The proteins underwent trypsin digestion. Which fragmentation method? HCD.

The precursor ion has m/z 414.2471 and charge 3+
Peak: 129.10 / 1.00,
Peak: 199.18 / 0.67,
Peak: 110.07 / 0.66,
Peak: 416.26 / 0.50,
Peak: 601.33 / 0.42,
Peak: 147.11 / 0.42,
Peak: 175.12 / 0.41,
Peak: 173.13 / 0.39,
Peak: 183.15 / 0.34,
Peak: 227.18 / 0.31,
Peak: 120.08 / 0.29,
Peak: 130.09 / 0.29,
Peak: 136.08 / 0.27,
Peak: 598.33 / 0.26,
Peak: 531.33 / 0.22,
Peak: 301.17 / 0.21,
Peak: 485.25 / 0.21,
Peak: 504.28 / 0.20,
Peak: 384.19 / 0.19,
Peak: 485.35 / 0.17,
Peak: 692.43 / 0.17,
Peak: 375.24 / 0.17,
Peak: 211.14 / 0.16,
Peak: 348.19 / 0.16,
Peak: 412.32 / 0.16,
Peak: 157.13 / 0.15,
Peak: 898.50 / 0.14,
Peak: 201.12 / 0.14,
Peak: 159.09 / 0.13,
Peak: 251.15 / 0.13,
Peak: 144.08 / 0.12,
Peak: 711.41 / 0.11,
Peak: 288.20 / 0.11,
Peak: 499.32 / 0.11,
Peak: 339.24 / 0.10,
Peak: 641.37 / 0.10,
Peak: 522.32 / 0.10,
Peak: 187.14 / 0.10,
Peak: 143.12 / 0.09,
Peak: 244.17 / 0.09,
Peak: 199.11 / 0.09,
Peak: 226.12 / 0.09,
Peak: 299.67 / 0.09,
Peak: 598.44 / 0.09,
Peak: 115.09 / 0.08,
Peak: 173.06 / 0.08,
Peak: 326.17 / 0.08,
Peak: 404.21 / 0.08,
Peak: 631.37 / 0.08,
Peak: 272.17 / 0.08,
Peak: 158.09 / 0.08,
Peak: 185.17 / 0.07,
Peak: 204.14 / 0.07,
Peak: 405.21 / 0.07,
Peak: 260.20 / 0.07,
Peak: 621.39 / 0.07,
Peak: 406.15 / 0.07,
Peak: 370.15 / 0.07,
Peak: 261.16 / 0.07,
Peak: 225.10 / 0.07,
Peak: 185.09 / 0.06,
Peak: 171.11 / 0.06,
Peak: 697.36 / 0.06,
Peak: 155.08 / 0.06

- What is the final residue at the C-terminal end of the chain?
  R, that is, arginine.

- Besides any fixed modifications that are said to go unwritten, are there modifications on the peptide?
  No, there is none to report.

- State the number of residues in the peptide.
  It contains 11 residues.

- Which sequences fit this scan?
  {"ITKPSIPESIR": 0.99}

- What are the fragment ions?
  158.09 = y(1)-17, 175.12 = y(1), 187.14 = a(2), 288.20 = y(2), 301.17 = y(5)^2, 375.24 = y(3), 504.28 = y(4), 601.33 = y(5), 898.50 = y(8)

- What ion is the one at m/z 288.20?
  m/z 288.20 is identified as y(2), representing the last 2 residues (IR), charge 1+.

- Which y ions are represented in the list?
  y1, y2, y3, y4, y5 and y8.

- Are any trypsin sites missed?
  No.

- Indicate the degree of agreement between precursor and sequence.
  The error is +0.6 ppm, given a calculated m/z of 414.2468.